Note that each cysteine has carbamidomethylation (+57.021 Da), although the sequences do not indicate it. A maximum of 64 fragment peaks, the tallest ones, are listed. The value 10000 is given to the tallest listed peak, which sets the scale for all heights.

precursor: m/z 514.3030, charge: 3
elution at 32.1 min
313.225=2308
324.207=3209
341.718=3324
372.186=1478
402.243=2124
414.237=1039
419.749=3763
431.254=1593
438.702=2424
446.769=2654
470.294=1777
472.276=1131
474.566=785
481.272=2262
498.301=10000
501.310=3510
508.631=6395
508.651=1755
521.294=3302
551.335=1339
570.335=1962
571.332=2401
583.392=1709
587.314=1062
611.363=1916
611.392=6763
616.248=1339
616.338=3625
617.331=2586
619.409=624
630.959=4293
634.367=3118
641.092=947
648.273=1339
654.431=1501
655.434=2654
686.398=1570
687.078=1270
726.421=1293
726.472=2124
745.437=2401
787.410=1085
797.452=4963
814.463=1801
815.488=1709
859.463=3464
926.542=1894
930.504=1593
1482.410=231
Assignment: RVELLADKN(deam)GGLVR - 0.85 or none of these - 0.15
Mods: deamidation on N9; Molecular formula: C66H117N21O21; Calculated monoisotopic mass: 1539.8733 Da; Error: +9.0 ppm; Protein match: glutaredoxin-dependent peroxiredoxin (CHLRE_02g080900v5, A8I7V2); Organism: Chlamydomonas reinhardtii; Neutral mass: 1539.887 Da; Residues whose order the peaks leave open: R1-L4, G10-R14
Annotation: 341.718 (b6^2), 481.272 (b4-NH3), 498.301 (b4), 501.310 (y5), 508.631 (p-NH3^3), 570.335 (y11-NH3^2), 583.392 (a5), 611.392 (b5), 616.338 (y6), 797.452 (b7), 859.463 (y8), 930.504 (y9)

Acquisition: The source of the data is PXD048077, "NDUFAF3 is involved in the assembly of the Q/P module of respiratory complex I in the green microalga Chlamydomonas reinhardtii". Sampled organism(s): Chlamydomonas reinhardtii. Digestion was done with trypsin. Instrument | Q Exactive.